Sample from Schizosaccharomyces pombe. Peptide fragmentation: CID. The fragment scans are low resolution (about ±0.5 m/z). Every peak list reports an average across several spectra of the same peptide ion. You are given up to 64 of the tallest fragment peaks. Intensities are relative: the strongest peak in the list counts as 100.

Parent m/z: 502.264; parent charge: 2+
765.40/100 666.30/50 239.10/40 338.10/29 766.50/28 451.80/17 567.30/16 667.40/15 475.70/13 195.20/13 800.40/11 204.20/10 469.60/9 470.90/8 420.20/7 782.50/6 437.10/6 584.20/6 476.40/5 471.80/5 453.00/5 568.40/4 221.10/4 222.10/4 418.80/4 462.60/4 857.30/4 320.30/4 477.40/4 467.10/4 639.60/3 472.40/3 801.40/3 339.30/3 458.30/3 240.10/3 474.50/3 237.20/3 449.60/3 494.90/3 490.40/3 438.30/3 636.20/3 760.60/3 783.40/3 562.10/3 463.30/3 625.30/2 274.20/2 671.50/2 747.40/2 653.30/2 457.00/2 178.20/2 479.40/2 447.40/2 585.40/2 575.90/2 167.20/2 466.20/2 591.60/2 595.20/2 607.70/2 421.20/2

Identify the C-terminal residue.
Lysine, symbol K.

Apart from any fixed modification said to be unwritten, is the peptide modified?
None to report.

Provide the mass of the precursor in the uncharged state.
Using (m/z − 1.00728) × 2, the mass is 1002.513 Da.

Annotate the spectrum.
[(204.20, "y2 +GK"), (567.30, "y5 +FSE"), (666.30, "y6 +V"), (765.40, "y7 +V"), (451.80, "y8 2+ +H"), (239.10, "b2 +TH"), (338.10, "b3 +V"), (800.40, "b7"), (747.40, "y7-H2O"), (221.10, "b2-H2O"), (653.30, "b6-H2O"), (568.40, "y5 M+1"), (667.40, "y6 M+1"), (766.50, "y7 M+1"), (801.40, "b7 M+1")]

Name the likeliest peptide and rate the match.
THVVFSEGK
Estimated probability: 99%
Other contenders: none

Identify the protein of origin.
Uricase (SPCC1223.09, O74409), residues 134 to 142.

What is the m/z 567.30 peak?
m/z 567.30 is identified as y5, representing the last 5 residues (FSEGK), charge 1+.

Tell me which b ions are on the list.
b2, b3 and b7.

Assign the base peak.
Identity of m/z 765.40: y7 - the last 7 residues (VVFSEGK), charge 1+.